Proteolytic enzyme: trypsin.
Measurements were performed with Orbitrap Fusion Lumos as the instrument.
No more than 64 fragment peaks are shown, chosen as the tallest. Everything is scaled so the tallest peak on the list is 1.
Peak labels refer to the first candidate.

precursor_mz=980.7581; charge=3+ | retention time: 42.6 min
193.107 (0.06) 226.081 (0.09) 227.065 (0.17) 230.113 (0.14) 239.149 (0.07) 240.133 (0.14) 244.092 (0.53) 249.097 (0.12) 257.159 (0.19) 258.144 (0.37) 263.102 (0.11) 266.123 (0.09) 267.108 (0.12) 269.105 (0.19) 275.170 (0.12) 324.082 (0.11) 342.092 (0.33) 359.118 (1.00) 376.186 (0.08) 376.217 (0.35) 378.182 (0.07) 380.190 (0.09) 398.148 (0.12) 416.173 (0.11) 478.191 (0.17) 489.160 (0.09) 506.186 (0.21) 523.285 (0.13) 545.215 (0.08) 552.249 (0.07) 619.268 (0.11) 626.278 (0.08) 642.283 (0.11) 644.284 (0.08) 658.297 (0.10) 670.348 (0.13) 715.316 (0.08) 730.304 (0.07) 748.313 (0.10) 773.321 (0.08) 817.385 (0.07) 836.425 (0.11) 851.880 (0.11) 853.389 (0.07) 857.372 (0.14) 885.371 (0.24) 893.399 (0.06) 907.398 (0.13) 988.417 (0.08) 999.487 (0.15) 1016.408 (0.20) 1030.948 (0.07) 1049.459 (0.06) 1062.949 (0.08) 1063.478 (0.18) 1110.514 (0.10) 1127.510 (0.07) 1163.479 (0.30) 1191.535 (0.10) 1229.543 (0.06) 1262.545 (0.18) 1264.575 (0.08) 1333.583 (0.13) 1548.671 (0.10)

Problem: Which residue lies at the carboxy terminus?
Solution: Lysine, i.e. K.

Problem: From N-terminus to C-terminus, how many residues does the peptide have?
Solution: It has 23 residues.

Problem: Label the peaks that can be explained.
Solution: 275.170 [y(2)]; 376.217 [y(3)]; 523.285 [y(4)]; 670.348 [y(5)]; 817.385 [y(6)]; 244.092 [b(2)]; 359.118 [b(3)]; 506.186 [b(4)]; 619.268 [b(5)]; 748.313 [b(6)]; 885.371 [b(7)]; 1016.408 [b(8)]; 1163.479 [b(9)]; 1262.545 [b(10)]; 1333.583 [b(11)]; 1548.671 [b(13)]; 907.398 [b(15)^2]; 257.159 [y(2)-H2O]; 258.144 [y(2)-NH3]; 226.081 [b(2)-H2O]; 227.065 [b(2)-NH3]; 342.092 [b(3)-NH3]; 489.160 [b(4)-NH3]; 730.304 [b(6)-H2O]; 478.191 [a(4)]; 857.372 [a(7)]; 988.417 [a(8)]; 230.113 [int TQ]; 249.097 [int EH-H2O]; 263.102 [int DF]; 266.123 [int HQ]; 267.108 [int EH]; 269.105 [int HM]; 376.186 [int DFL]; 378.182 [int MFV]; 380.190 [int LEH]; 398.148 [int EHM]; 416.173 [int HMF]; 545.215 [int EHMF]

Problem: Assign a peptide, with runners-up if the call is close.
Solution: DQDFLEHMFVATNHQYM(ox)M(ox)FFTQK [confident]

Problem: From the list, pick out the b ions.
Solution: b2, b3, b4, b5, b6, b7, b8, b9, b10, b11, b13 and b15.

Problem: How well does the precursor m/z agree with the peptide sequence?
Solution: Against the calculated m/z of 980.7645, the error is -6.5 ppm.

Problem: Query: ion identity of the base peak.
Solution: The peak at m/z 359.118 comes from b(3), that is, the first 3 residues (DQD), charge 1+.

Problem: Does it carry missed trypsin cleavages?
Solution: No.